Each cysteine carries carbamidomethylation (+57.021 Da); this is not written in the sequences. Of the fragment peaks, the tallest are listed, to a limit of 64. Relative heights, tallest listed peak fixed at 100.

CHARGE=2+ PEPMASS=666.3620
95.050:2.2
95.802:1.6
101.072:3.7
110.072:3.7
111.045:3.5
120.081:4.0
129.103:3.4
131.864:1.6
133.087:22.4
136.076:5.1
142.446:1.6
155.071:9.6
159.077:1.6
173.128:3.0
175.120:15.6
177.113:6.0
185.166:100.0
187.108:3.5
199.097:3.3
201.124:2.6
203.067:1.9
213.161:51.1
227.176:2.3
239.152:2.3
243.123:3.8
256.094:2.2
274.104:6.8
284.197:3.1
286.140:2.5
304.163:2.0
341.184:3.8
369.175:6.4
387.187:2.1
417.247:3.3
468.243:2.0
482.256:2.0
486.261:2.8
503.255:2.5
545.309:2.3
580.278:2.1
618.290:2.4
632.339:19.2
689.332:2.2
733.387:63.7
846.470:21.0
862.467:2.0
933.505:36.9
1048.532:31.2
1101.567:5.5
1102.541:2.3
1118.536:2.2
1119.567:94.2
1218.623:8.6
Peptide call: LVAGRM(ox)ERVER
Estimated confidence: 99%
Bonds covered: 5 of 10 | Observed mass: 1330.709 Da | Order taken from the database: G4-V9
Matched peaks: a(2) (185.166); y(9) (1119.567); b(2) (213.161); y(8) (1048.532); y(1) (175.120); y(10) (1218.623); y(9)-H2O (1101.567); b(3) (284.197); y(9)-NH3 (1102.541); y(2) (304.163)

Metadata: In terms of species, the sample is from Homo sapiens. The instrument was Q Exactive.